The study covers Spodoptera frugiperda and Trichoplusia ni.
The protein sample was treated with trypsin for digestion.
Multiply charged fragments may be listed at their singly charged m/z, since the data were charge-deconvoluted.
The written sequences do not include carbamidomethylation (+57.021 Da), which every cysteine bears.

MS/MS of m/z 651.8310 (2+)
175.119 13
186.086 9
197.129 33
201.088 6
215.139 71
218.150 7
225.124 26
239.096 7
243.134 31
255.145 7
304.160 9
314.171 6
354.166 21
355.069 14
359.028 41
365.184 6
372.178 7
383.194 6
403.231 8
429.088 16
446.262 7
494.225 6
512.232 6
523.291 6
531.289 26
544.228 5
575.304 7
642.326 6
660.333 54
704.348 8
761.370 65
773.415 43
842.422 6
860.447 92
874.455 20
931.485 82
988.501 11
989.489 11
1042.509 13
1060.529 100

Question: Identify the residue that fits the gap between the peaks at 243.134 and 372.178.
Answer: A gap of 129.044 fits glutamate (E), residue mass 129.043.

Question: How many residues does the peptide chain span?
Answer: 11 amino acid residues.

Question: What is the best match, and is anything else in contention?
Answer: ELEASLEQVER
Confidence in the match: 0.99

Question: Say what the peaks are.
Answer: 1060.529 (y9), 860.447 (y7), 931.485 (y8), 215.139 (a2), 660.333 (y5), 773.415 (y6), 243.134 (b2), 531.289 (y4), 225.124 (b2-H2O), 354.166 (b3-H2O), 175.119 (y1), 1042.509 (y9-H2O), 304.160 (y2), 403.231 (y3), 372.178 (b3), 314.171 (int. LEA), 201.088 (int. EA), 642.326 (y5-H2O), 512.232 (b5-H2O)

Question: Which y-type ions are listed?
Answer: y1, y2, y3, y4, y5, y6, y7, y8 and y9.

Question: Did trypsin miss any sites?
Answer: Missed sites: 0.

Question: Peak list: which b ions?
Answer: b2 and b3.

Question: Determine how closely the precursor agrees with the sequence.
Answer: A theoretical m/z of 651.8304 puts the error at +0.9 ppm.